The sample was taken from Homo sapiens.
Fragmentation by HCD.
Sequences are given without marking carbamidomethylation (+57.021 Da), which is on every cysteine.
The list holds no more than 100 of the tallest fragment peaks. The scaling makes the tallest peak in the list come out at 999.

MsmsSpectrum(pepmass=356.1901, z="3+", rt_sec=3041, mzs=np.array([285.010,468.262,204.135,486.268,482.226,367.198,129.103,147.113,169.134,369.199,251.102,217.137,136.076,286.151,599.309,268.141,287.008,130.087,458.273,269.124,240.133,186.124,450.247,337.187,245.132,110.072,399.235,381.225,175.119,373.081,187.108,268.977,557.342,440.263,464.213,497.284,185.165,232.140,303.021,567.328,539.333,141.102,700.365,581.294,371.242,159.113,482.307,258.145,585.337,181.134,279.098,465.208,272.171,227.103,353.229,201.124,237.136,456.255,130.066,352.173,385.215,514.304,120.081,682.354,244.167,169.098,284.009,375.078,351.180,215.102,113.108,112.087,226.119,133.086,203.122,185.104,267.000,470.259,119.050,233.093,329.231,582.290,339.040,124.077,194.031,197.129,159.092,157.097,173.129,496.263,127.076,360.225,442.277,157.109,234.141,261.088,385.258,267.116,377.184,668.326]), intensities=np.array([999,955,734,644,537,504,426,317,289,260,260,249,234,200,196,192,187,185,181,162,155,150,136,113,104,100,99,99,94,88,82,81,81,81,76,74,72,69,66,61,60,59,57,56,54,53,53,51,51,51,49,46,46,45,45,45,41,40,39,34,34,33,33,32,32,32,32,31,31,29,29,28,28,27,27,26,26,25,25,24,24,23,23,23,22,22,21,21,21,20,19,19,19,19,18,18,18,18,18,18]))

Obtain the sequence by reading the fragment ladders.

The precursor ion at m/z 356.1901 carries charge 3+, so its neutral mass is 1065.548 Da.

Series: y; read from: C-terminus; start: water plus a proton (19.018):
y1 147.113: +128.095 = K
y2 204.135: +57.022 = G
y3 367.198: +163.063 = Y
y4 482.226: +115.028 = D
y5 581.294: +99.068 = V
y6 668.326: +87.032 = S
MH+ exceeds the last y ion by 398.23, corresponding to a gap (residues unknown)

We read the b series from the N-terminus, starting from a proton (1.007):
b2 286.151: +285.144 = possibly E + R, or V + W
b3 399.235: +113.084 = L/I
b4 486.268: +87.033 = S
b5 585.337: +99.069 = V
b6 700.365: +115.028 = D
From the last b ion to the whole peptide (MH+, less water): 348.18 = a gap (residues unknown)

From these steps alone: [285.144 Da]LSVDYGK. L stands for leucine or isoleucine, which have the same mass.

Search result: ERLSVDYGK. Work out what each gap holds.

ER weighs 285.144, for the gap of 285.144.
The whole peptide comes to 1065.545 Da, against 1065.548 measured.

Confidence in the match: confident
Peaks accounted for: y1+ = 147.113, y2+ = 204.135, y3+ = 367.198, y4+ = 482.226, y5+ = 581.294, y6+ = 668.326, b2+ = 286.151, b3+ = 399.235, b4+ = 486.268, b5+ = 585.337, b6+ = 700.365, y1-H2O+ = 129.103, y1-NH3+ = 130.087, y2-H2O+ = 186.124, y2-NH3+ = 187.108, y4-H2O+ = 464.213, b2-H2O+ = 268.141, b2-NH3+ = 269.124, b3-H2O+ = 381.225, b4-H2O+ = 468.262, b5-H2O+ = 567.328, b6-H2O+ = 682.354, a3+ = 371.242, a4+ = 458.273, a5+ = 557.342, LS-CO internal = 173.129, LS internal = 201.124, VD internal = 215.102, DY-CO internal = 251.102, DY internal = 279.098, imm(R-NH3) = 112.087, imm(Y) = 136.076